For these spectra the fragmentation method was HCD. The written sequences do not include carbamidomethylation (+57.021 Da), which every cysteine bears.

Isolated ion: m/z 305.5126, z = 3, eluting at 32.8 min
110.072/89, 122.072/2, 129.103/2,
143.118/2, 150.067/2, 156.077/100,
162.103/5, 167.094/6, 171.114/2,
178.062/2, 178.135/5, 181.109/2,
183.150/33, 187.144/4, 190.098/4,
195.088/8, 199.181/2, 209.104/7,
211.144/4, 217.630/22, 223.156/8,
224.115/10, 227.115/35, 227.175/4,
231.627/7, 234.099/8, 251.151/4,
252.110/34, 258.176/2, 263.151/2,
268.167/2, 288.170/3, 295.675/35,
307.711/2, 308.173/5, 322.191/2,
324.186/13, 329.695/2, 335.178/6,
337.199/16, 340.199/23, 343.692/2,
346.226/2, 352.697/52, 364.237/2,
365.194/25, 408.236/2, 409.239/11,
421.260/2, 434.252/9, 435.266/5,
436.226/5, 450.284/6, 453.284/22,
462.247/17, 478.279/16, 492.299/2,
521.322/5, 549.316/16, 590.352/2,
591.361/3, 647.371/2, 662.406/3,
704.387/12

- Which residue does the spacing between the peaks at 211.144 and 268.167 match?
  The interval measures 57.023 and matches glycine (G), residue mass 57.021.

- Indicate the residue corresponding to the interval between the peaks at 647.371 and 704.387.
  The spacing of 57.016 matches glycine (G), whose residue mass is 57.021.

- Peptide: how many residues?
  Length: 9 residues.

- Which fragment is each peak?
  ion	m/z
y1	156.08
y2	227.12
y3	340.20
y4	453.28
y5²⁺	295.68
y6	647.37
y6²⁺	324.19
y7	704.39
y7²⁺	352.70
y8²⁺	409.24
b2	211.14
b3	268.17
b5	462.25
b5²⁺	231.63
b6²⁺	288.17
y2-H2O	209.10
y3-H2O	322.19
a2	183.15
a5	434.25
IG-CO internal	143.12
GH-CO internal	167.09
IG internal	171.11
GH internal	195.09
IL-CO internal	199.18
HI-CO internal	223.16
IL internal	227.18
HI internal	251.15
GGH internal	252.11
GHI internal	308.17
HIL internal	364.24
IGGH internal	365.19
GHIL internal	421.26
Imm-H	110.07

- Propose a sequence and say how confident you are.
  #1 PIGGHILAH, probability 99%

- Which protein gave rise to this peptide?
  Meiotic recombination protein DMC1/LIM15 homolog (DMC1, Q14565), residues 287 to 295.